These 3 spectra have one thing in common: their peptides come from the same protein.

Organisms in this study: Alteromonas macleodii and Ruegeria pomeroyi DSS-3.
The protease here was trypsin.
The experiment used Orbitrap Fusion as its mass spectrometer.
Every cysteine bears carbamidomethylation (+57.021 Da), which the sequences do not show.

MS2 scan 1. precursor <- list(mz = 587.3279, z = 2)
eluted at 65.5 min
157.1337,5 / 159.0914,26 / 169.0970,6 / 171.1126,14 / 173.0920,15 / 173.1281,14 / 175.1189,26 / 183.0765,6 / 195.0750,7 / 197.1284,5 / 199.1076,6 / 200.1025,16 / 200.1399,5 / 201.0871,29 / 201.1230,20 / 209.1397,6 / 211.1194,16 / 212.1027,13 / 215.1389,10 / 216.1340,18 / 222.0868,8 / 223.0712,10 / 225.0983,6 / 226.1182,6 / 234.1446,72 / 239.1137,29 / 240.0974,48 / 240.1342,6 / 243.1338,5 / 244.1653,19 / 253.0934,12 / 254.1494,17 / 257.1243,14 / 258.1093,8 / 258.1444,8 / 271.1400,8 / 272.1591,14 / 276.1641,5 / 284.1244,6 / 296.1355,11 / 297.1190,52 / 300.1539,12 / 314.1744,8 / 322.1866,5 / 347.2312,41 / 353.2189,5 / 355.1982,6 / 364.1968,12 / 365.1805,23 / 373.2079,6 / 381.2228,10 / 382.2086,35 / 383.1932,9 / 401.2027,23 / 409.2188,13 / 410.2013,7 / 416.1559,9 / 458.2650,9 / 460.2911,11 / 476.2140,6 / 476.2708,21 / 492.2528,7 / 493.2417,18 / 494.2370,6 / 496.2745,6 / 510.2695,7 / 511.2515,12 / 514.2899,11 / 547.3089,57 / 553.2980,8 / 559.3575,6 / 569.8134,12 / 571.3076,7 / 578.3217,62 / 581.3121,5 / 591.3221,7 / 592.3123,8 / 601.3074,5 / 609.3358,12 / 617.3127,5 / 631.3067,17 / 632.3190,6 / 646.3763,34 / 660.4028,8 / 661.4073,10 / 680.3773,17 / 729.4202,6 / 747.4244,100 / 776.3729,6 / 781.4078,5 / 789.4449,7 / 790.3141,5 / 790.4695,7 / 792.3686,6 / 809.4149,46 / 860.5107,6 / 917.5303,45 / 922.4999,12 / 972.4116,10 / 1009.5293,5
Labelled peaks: {"y2": 234.1446, "y3": 347.2312, "y4": 476.2708, "y5": 547.3089, "y6": 646.3763, "y7": 747.4244, "y8": 860.5107, "y9": 917.5303, "b2": 257.1243, "y2-H2O": 216.1340, "y4-H2O": 458.2650, "y7-H2O": 729.4202, "y10-H2O++": 514.2899, "b2-H2O": 239.1137, "b2-NH3": 240.0974, "b3-H2O": 296.1355, "b3-NH3": 297.1190, "b4-H2O": 409.2188, "b4-NH3": 410.2013, "b5-H2O": 510.2695, "b5-NH3": 511.2515, "b6-H2O": 609.3358, "b7-H2O": 680.3773, "b8-H2O": 809.4149, "b9-H2O": 922.4999, "b10-H2O": 1009.5293, "p-H2O++": 578.3217, "internal-GI": 171.1126, "internal-AE-CO": 173.0920, "internal-TV-CO": 173.1281, "internal-AE-H2O": 183.0765, "internal-IT-H2O": 197.1284, "internal-AE": 201.0871, "internal-TV": 201.1230, "internal-IT": 215.1389, "internal-EL": 243.1338, "internal-GIT-H2O": 254.1494, "internal-GIT": 272.1591, "internal-VAE": 300.1539, "internal-TVAE": 401.2027}
Peptide matches:
1) QQGITVAELSK: firm, 99%

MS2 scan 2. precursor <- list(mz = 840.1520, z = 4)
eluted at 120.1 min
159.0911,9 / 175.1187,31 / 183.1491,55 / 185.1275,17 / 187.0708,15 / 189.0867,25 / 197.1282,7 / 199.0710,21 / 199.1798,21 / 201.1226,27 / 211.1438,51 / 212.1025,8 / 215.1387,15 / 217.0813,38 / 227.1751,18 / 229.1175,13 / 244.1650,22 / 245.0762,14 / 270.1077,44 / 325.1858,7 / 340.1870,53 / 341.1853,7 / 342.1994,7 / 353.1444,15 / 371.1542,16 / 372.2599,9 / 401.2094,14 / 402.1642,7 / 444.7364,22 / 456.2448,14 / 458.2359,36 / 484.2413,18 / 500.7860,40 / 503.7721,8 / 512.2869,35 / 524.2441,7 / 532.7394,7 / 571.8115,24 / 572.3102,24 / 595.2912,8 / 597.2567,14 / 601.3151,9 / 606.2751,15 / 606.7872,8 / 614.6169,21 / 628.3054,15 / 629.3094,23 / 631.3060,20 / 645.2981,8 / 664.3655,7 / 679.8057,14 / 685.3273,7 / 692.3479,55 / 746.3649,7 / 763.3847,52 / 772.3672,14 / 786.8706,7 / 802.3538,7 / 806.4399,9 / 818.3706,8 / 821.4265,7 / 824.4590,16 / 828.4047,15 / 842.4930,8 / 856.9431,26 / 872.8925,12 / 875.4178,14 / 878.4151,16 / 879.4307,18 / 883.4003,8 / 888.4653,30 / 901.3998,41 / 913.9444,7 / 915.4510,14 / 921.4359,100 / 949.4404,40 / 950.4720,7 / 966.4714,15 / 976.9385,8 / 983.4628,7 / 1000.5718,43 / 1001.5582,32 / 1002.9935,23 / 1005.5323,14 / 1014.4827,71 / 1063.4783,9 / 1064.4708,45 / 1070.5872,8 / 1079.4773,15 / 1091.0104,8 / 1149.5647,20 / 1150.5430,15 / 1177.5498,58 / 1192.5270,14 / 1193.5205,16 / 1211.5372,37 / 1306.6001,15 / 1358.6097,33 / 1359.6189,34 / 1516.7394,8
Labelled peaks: {"y1": 175.1187, "y3": 401.2094, "y4": 458.2359, "y5": 595.2912, "y6": 692.3479, "y7": 763.3847, "y8": 878.4151, "y9": 949.4404, "y10": 1064.4708, "y10++": 532.7394, "y11": 1211.5372, "y11++": 606.2751, "y12": 1358.6097, "y12++": 679.8057, "y14++": 786.8706, "y16++": 872.8925, "y17++": 921.4359, "y17+++": 614.6169, "y20++": 1091.0104, "b5": 628.3054, "b6": 685.3273, "b7": 772.3672, "b8": 901.3998, "b9": 1014.4827, "b10": 1177.5498, "b13": 1516.7394, "y7-NH3": 746.3649, "y11-H2O": 1193.5205, "y18-H2O++": 976.9385, "b8-H2O": 883.4003, "internal-PGD": 270.1077, "internal-PLE": 340.1870, "internal-PGDT": 371.1542, "internal-PGDTL": 484.2413, "internal-PGDTLF": 631.3060, "y12 isotope": 1359.6189}
Peptide matches:
1) VDYLHGSEIYPLEPGDTLFFDADAPHGPER: good, 90%

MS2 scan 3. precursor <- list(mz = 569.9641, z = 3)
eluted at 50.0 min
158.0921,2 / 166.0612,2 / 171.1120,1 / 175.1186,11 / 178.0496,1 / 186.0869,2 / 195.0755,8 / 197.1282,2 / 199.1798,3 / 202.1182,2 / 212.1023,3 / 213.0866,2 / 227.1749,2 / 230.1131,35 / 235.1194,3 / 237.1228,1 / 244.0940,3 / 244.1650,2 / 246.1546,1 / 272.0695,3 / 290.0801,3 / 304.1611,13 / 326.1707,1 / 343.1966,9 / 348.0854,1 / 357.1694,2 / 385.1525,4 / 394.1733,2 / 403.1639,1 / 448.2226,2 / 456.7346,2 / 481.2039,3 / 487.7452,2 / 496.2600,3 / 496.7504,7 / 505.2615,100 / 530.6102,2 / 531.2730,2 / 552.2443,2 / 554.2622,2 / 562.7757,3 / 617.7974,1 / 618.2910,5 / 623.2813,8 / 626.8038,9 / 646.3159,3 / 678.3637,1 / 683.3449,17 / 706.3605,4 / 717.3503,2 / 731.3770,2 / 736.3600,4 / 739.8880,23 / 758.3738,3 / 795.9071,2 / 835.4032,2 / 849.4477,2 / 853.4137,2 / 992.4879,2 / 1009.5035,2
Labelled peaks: {"y1": 175.1186, "y2": 304.1611, "y7++": 456.7346, "y8++": 505.2615, "y9++": 562.7757, "y10++": 626.8038, "y11++": 683.3449, "y12++": 739.8880, "b2": 230.1131, "b3": 343.1966, "y1-NH3": 158.0921, "y6-NH3": 758.3738, "y7-NH3++": 448.2226, "y8-NH3": 992.4879, "y8-H2O++": 496.2600, "y8-NH3++": 496.7504, "y9-NH3++": 554.2622, "y10-H2O++": 617.7974, "y10-NH3++": 618.2910, "y12-NH3++": 731.3770, "b2-H2O": 212.1023, "b2-NH3": 213.0866, "b3-NH3": 326.1707, "a2": 202.1182, "internal-LL-CO": 199.1798, "internal-LL": 227.1749, "internal-PH": 235.1194, "internal-QD": 244.0940, "internal-PHSVRE": 706.3605}
Peptide matches:
1) TQLLQDPHSVREER: firm, 99%
Further peaks fit a co-eluting peptide: ECLIAASCSK (2+, m/z 569.76): b2 290.0801, y3 394.1733, b3 403.1639, y4 481.2039, y5 552.2443, y6 623.2813, y7 736.3600, y8 849.4477

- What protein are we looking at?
  DNA-binding protein, putative (SPO1583, Q5LT31, Ruegeria pomeroyi).

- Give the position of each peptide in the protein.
  TQLLQDPHSVREER (10-23), QQGITVAELSK (41-51), VDYLHGSEIYPLEPGDTLFFDADAPHGPER (168-197).

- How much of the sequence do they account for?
  Of 217 residues, they cover 55 (25%).